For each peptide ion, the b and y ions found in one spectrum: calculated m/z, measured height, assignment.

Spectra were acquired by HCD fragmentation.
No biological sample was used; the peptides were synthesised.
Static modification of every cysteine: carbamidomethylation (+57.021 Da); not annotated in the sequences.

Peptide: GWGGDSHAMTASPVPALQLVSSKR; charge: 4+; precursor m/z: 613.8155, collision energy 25
175.119 | 1 (y1); 244.108 | 32 (b2); 301.130 | 1 (b3); 345.219 | 1 (y6 2+); 366.893 | 1 (y10 3+)
390.246 | 1 (y3); 432.266 | 2 (y12 3+); 461.277 | 2 (y13 3+); 465.790 | 1 (y8 2+); 477.278 | 2 (y4)
500.701 | 1 (b10 2+); 536.219 | 1 (b11 2+); 549.835 | 19 (y10 2+); 576.346 | 2 (y5); 579.735 | 1 (b12 2+)
599.369 | 1 (y11 2+); 631.684 | 1 (y18 3+); 647.896 | 13 (y12 2+); 660.695 | 2 (y19 3+); 689.430 | 1 (y6)
691.412 | 5 (y13 2+); 699.037 | 1 (y20 3+); 718.044 | 7 (y21 3+); 726.930 | 3 (y14 2+); 737.051 | 100 (y22 3+)
777.454 | 3 (y15 2+); 818.383 | 1 (b17 2+); 842.974 | 2 (y16 2+); 878.493 | 1 (y17 2+); 899.346 | 1 (b9)
930.573 | 1 (y8); 1071.431 | 1 (b11); 1098.663 | 5 (y10)

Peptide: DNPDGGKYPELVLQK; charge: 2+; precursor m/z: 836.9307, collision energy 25
147.113 | 8 (y1); 230.077 | 12 (b2); 275.171 | 13 (y2); 327.130 | 2 (b3); 388.255 | 23 (y3)
442.157 | 4 (b4); 487.324 | 7 (y4); 499.178 | 2 (b5); 537.230 | 2 (b10 2+); 556.200 | 3 (b6)
587.845 | 1 (y10 2+); 593.772 | 7 (b11 2+); 600.408 | 4 (y5); 616.356 | 17 (y11 2+); 643.307 | 12 (b12 2+)
673.869 | 2 (y12 2+); 684.295 | 5 (b7); 699.849 | 4 (b13 2+); 722.396 | 100 (y13 2+); 729.451 | 1 (y6)
763.878 | 3 (b14 2+); 779.417 | 50 (y14 2+); 826.503 | 29 (y7); 847.358 | 19 (b8); 989.567 | 26 (y8)
1073.453 | 4 (b10); 1117.662 | 4 (y9); 1174.683 | 7 (y10); 1186.537 | 7 (b11); 1231.704 | 16 (y11)
1285.606 | 14 (b12); 1346.731 | 5 (y12); 1398.690 | 12 (b13); 1443.784 | 7 (y13); 1526.749 | 4 (b14)

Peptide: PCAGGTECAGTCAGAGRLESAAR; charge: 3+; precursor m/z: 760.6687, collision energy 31
175.119 | 7 (y1); 258.091 | 45 (b2); 329.128 | 16 (b3); 386.149 | 4 (b4); 404.225 | 5 (y4)
688.839 | 10 (y14 2+); 724.357 | 14 (y15 2+); 804.372 | 23 (y16 2+); 868.894 | 15 (y17 2+); 919.418 | 16 (y18 2+)
947.928 | 19 (y19 2+); 976.439 | 57 (y20 2+); 1011.958 | 100 (y21 2+); 1091.973 | 30 (y22 2+)

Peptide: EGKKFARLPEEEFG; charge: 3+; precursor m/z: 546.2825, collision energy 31
223.108 | 24 (y2); 315.166 | 1 (b3); 443.261 | 1 (b4); 465.780 | 1 (b8 2+); 514.306 | 2 (b9 2+)
578.827 | 7 (b10 2+); 590.330 | 1 (b5); 643.349 | 26 (b11 2+); 707.870 | 100 (b12 2+); 781.404 | 9 (b13 2+)
817.468 | 1 (b7); 930.552 | 1 (b8)

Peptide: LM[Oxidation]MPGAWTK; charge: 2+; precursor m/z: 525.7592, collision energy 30
147.113 | 5 (y1); 248.160 | 6 (y2); 261.127 | 73 (b2); 330.179 | 4 (y6 2+); 392.167 | 9 (b3)
395.699 | 2 (y7 2+); 434.240 | 8 (y3); 469.217 | 6 (y8 2+); 505.277 | 3 (y4); 562.298 | 8 (y5)
617.279 | 1 (b6); 659.351 | 100 (y6); 790.392 | 90 (y7); 937.427 | 10 (y8)

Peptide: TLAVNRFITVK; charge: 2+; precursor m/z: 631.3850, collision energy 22
147.113 | 100 (y1); 215.139 | 39 (b2); 246.181 | 43 (y2); 286.176 | 19 (b3); 347.229 | 45 (y3)
488.801 | 14 (y8 2+); 508.798 | 29 (b9 2+); 524.319 | 53 (y9 2+); 655.389 | 9 (b6); 802.457 | 10 (b7)
877.525 | 15 (y7); 915.541 | 48 (b8); 976.594 | 20 (y8); 1016.589 | 52 (b9); 1047.631 | 37 (y9)
1115.657 | 81 (b10)

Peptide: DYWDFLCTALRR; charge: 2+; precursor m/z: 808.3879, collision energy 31
175.119 | 16 (y1); 279.098 | 6 (b2); 331.220 | 1 (y2); 388.713 | 2 (y6 2+); 445.255 | 2 (y7 2+)
465.177 | 5 (b3); 515.341 | 1 (y4); 518.790 | 83 (y8 2+); 576.303 | 4 (y9 2+); 580.204 | 8 (b4)
616.389 | 2 (y5); 669.343 | 11 (y10 2+); 727.272 | 4 (b5); 750.874 | 100 (y11 2+); 776.420 | 4 (y6)
840.356 | 2 (b6); 889.504 | 2 (y7); 1000.387 | 1 (b7); 1036.572 | 2 (y8); 1151.599 | 3 (y9)
1441.657 | 6 (b11)

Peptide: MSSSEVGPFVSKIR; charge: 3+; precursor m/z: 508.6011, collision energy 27
175.119 | 3 (y1); 219.080 | 19 (b2); 288.203 | 3 (y2); 416.298 | 1 (y3); 423.763 | 13 (y7 2+)
452.274 | 35 (y8 2+); 501.808 | 30 (y9 2+); 503.330 | 14 (y4); 522.186 | 3 (b5); 566.330 | 15 (y10 2+)
602.398 | 8 (y5); 609.846 | 28 (y11 2+); 653.362 | 71 (y12 2+); 696.878 | 100 (y13 2+); 749.467 | 4 (y6)
846.520 | 19 (y7); 903.541 | 38 (y8); 1002.609 | 8 (y9); 1131.652 | 1 (y10)

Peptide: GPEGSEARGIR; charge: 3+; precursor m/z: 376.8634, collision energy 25
155.081 | 17 (b2); 175.119 | 3 (y1); 251.166 | 1 (y4 2+); 284.124 | 3 (b3); 286.685 | 14 (y5 2+)
288.203 | 1 (y2); 341.146 | 1 (b4); 345.224 | 1 (y3); 351.206 | 1 (y6 2+); 394.722 | 5 (y7 2+)
423.233 | 64 (y8 2+); 487.754 | 100 (y9 2+); 536.281 | 2 (y10 2+); 572.363 | 1 (y5)